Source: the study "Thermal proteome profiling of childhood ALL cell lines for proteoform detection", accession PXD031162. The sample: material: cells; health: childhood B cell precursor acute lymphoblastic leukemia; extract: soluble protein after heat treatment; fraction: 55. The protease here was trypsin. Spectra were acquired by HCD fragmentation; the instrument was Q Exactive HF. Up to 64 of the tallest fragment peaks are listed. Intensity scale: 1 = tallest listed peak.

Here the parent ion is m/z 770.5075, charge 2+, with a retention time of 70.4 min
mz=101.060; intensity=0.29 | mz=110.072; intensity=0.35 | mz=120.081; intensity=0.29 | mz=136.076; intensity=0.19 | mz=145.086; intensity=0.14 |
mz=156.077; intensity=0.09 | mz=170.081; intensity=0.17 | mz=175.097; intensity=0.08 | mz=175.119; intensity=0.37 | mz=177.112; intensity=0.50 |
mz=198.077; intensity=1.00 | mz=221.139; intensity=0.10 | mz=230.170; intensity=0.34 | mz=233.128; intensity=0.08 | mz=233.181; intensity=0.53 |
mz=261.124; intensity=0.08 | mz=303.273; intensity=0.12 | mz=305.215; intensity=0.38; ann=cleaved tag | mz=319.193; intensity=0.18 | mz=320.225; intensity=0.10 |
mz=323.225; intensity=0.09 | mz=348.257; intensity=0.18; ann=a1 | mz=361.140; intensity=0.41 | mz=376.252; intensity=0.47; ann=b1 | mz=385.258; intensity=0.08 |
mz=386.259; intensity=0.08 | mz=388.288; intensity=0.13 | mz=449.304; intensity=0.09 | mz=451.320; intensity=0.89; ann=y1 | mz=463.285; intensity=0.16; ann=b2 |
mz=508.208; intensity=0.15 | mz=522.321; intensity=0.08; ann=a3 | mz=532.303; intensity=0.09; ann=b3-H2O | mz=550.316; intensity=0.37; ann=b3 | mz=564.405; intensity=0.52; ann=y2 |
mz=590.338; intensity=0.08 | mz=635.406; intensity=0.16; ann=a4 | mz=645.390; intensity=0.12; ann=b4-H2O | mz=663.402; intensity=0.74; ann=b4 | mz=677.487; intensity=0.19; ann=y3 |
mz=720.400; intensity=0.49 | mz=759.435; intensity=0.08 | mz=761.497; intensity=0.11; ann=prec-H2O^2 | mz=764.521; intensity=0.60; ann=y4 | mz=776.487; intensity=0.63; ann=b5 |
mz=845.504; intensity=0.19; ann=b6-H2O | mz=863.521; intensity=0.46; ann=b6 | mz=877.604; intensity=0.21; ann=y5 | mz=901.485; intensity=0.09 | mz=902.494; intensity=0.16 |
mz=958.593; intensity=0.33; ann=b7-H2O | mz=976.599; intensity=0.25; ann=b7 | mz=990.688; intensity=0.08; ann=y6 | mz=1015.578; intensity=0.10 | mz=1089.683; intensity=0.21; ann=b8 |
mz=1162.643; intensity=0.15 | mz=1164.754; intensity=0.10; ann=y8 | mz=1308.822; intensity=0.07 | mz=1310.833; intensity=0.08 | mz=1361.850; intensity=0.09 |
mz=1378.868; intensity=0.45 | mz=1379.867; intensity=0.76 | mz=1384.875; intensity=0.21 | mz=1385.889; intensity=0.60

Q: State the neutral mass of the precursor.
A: With 1.00728 as the proton mass, (m/z − 1.00728) × 2 = 1539.000 Da.

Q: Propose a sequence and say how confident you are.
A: [TMTpro]-ASSLISLLK[TMTpro]
Match probability: 0.99
Also possible: none

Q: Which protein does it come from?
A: Eukaryotic translation initiation factor 4 gamma 2 (EIF4G2, P78344), residues 600 to 608.

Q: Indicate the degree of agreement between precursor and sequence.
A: That is an error of +7.3 ppm, since the calculated m/z is 770.5019.

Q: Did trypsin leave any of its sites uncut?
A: No missed cleavages.